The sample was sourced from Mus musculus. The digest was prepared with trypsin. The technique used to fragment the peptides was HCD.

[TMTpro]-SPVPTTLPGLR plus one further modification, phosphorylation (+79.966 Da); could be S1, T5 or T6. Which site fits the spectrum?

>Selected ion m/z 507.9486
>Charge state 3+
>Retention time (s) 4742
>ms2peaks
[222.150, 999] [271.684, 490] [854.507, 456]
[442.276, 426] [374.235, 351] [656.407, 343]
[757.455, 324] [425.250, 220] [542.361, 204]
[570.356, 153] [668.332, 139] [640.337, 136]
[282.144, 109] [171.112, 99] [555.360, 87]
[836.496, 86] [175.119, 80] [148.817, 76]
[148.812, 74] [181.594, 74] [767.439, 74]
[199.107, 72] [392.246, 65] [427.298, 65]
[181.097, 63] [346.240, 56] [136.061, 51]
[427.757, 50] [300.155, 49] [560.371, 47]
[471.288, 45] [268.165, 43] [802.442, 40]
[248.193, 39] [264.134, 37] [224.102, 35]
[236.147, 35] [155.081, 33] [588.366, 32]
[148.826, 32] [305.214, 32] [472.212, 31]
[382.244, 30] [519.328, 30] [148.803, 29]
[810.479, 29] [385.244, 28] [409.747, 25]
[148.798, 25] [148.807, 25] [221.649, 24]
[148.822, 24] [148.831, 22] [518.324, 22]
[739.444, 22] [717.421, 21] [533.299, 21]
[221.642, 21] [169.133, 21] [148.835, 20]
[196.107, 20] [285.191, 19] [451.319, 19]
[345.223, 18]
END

Putting the modification on S1 matches b3 at 668.332, y7 at 757.455 and y8 at 854.507; putting it on T5 does not. It is S1, and not T6, that fits y6 at 656.407, y7 at 757.455 and y8 at 854.507. Modification site S1, peptide [TMTpro]-S[Phospho]PVPTTLPGLR.

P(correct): 99%
Ion assignments:
* 155.081 = int PG
* 171.112 = int GL
* 175.119 = y1
* 181.097 = int PT-H2O
* 199.107 = int PT
* 221.642 = y4 2+
* 268.165 = int LPG
* 282.144 = int PTT-H2O
* 300.155 = int PTT
* 305.214 = tag ion
* 345.223 = y3
* 425.250 = y4-NH3
* 427.757 = y8 2+
* 442.276 = y4
* 471.288 = b2-H3PO4
* 472.212 = b1
* 555.360 = y5
* 570.356 = b3-H3PO4
* 640.337 = a3
* 656.407 = y6
* 668.332 = b3
* 739.444 = y7-H2O
* 757.455 = y7
* 836.496 = y8-H2O
* 854.507 = y8